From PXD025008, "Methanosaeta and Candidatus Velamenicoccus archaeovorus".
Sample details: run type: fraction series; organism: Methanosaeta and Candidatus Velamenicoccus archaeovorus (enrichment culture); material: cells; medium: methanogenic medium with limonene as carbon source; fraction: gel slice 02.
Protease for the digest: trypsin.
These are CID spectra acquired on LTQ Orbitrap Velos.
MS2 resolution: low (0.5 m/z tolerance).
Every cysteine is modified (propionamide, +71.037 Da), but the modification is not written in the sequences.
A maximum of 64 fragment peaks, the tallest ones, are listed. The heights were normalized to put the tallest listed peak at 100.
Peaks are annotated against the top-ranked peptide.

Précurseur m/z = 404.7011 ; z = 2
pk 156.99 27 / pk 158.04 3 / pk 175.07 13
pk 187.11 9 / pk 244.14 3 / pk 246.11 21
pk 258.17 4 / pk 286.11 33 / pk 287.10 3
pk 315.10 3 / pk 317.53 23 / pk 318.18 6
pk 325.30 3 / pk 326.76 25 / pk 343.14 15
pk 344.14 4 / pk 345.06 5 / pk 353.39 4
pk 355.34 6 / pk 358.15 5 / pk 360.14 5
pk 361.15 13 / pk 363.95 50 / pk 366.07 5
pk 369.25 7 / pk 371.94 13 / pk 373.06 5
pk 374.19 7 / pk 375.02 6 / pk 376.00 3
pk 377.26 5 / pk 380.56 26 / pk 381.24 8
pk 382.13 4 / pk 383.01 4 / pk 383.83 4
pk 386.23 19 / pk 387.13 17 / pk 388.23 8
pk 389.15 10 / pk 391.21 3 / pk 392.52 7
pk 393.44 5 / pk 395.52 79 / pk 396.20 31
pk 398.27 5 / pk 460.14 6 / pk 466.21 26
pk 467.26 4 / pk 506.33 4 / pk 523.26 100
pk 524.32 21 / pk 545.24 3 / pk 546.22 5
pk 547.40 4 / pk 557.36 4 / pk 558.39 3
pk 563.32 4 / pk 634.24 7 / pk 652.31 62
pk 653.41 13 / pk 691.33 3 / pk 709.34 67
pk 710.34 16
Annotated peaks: 175.07 y1, 246.11 y2, 466.21 y4, 523.26 y5, 652.31 y6, 326.76 y6(2+), 709.34 y7, 156.99 b2, 286.11 b3, 343.14 b4, 563.32 b6, 391.21 y3-H2O, 691.33 y7-H2O, 545.24 b6-H2O, 258.17 a3, 315.10 a4, 395.52 precursor-H2O(2+), 467.26 y4 iso1, 524.32 y5 iso1, 653.41 y6 iso1, 710.34 y7 iso1
Peptide: VGEGGYAR
Est. probability: 0.99
Runners-up: none
Modified residues: none; Monoisotopic mass: 807.3875 Da; Precursor mass error: +0.2 ppm; Intensity explained: 59%; Cleavages seen: 6 of 7; Order taken from the database: G5-Y6